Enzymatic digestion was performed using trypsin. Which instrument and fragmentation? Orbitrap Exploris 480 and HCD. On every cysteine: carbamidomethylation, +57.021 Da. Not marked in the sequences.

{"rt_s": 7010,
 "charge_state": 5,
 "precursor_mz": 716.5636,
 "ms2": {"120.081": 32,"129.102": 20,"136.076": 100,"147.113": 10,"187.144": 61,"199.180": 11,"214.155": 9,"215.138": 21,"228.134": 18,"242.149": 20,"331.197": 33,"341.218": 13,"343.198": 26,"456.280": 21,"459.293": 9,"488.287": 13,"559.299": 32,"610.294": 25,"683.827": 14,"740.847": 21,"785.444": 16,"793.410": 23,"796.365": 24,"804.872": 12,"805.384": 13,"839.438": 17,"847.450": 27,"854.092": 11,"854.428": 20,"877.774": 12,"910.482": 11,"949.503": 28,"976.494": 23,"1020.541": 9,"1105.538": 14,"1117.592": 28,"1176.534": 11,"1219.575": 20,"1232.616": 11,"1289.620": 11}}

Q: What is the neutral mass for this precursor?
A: Taking the proton mass 1.00728 off the m/z and then multiplying by 5 gives 3577.782 Da.

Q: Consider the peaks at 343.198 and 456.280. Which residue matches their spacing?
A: Taking the difference yields 113.082, in agreement with leucine or isoleucine (L/I), residue mass 113.084.

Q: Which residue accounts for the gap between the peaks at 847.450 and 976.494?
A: A residue mass of 129.043, that of glutamate (E), matches the observed gap of 129.044.

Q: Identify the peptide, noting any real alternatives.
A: TLQLIDTYASFTRAYLLQNFNEEGTTEKPSK 99%

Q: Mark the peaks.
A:
- 120.08: Imm-F
- 129.10: y1-H2O
- 136.08: Imm-Y
- 147.11: y1
- 187.14: a2
- 214.16: int LQ-CO
- 215.14: b2
- 242.15: int LQ
- 331.20: y3
- 343.20: b3
- 456.28: b4
- 459.29: y4
- 610.29: y11²⁺
- 683.83: y12²⁺
- 740.85: y13²⁺
- 785.44: b7
- 796.37: y14-NH3²⁺
- 804.87: y14²⁺
- 847.45: y8
- 854.09: y22³⁺
- 854.43: y22³⁺ 13C
- 877.77: y23³⁺
- 976.49: y9
- 1105.54: y10
- 1219.58: y11

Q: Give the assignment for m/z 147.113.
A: m/z 147.113 = y1; the last residue (K), charge 1+.